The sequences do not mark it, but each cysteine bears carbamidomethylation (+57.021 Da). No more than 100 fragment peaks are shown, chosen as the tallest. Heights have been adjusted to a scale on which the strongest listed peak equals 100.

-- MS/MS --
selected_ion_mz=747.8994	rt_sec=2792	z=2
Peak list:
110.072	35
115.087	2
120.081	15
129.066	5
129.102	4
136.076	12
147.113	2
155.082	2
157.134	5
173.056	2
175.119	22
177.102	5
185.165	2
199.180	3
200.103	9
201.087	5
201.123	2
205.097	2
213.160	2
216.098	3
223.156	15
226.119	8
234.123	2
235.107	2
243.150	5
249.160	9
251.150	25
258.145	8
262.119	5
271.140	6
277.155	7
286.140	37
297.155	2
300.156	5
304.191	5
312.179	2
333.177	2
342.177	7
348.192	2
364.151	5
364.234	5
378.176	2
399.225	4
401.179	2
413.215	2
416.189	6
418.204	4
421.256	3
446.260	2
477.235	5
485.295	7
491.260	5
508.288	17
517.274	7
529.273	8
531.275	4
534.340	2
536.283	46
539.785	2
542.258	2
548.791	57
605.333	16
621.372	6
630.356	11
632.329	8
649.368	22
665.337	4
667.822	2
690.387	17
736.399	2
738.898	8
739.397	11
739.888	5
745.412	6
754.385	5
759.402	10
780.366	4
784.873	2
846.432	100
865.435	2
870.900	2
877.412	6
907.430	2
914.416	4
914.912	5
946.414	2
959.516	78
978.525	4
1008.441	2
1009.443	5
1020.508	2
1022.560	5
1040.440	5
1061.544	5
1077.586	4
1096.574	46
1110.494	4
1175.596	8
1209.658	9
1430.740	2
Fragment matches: 110.072 Imm-H, 173.056 b2, 175.119 y1, 185.165 int(IV-CO), 201.123 int(IS), 213.160 int(IV), 223.156 int(LH-CO), 251.150 int(LH), 258.145 a3, 286.140 b3, 364.234 int(LLH), 399.225 b4, 401.179 y3-NH3, 418.204 y3, 421.256 int(GLLH), 508.288 a5, 517.274 y4, 536.283 b5, 539.785 y9-H2O++, 548.791 y9++, 605.333 y10++, 621.372 a6, 630.356 y5, 649.368 b6, 690.387 y12++, 736.399 b7, 738.898 precursor-H2O++, 739.397 precursor-H2O++ iso1, 759.402 y6, 846.432 y7, 865.435 b8, 959.516 y8, 978.525 b9, 1077.586 b10, 1096.574 y9, 1209.658 y10
Peptide: DGLLHISEIVNER (99%)
Formula: C64H107N19O22 | Monoisotopic mass: 1493.7838 Da | Mass error: +0.3 ppm | Bond coverage: 11 of 12 | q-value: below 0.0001 | Protein's organism: Cupriavidus necator | Observed mass: 1493.784 Da | Stretches of unproven order: N11-E12

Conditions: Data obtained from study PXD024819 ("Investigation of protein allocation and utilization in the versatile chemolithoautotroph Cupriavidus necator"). The sample is from Cupriavidus necator H16. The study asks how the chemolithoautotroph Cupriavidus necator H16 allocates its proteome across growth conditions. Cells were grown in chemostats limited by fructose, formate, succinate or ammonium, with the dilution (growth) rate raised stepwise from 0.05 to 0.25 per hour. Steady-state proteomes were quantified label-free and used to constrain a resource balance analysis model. The sample: strain: H16 (DSM 428); genome: GCA_000009285.2; material: whole cells; setting: chemostat steady state; medium: minimal medium, ammonium limitation (fructose carbon source); dilution rate: 0.20 per hour. The peptides result from digestion with trypsin. The mass spectrometer used was Q Exactive HF, with HCD as the fragmentation method.